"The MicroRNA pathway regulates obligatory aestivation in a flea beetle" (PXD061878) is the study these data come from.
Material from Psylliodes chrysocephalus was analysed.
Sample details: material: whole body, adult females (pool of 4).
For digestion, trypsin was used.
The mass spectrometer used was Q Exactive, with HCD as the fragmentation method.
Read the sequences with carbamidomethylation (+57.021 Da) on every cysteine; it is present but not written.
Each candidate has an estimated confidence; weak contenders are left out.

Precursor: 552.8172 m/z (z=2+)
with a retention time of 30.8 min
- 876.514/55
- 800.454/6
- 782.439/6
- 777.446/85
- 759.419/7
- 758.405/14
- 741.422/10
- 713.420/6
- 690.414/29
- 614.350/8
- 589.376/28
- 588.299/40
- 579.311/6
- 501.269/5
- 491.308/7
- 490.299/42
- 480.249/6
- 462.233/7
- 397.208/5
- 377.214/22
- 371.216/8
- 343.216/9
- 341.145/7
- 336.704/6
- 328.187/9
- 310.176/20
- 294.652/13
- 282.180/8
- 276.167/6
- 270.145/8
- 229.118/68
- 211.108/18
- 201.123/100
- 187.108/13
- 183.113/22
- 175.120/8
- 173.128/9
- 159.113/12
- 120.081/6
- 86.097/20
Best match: EVVSTVLTTR 99%
PTMs: none; Calculated monoisotopic mass: 1103.6186 Da; Cleavages seen: 7 of 9; Protein: Aminopeptidase (PSYICH_LOCUS6241, A0A9P0CUU5); Residues: 608-617; Taxon: Psylliodes chrysocephalus; Neutral mass: 1103.620 Da; Order not shown by the fragments: E1-V2, T5-V6
Fragment annotation: 175.120 y1 | 276.167 y2 | 377.214 y3 | 490.299 y4 | 690.414 y6 | 777.446 y7 | 876.514 y8 | 229.118 b2 | 328.187 b3 | 336.704 y6-H2O^2+ | 211.108 b2-H2O | 310.176 b3-H2O | 397.208 b4-H2O | 201.123 a2 | 159.113 VS-CO internal | 187.108 VS internal | 86.097 imm. L/I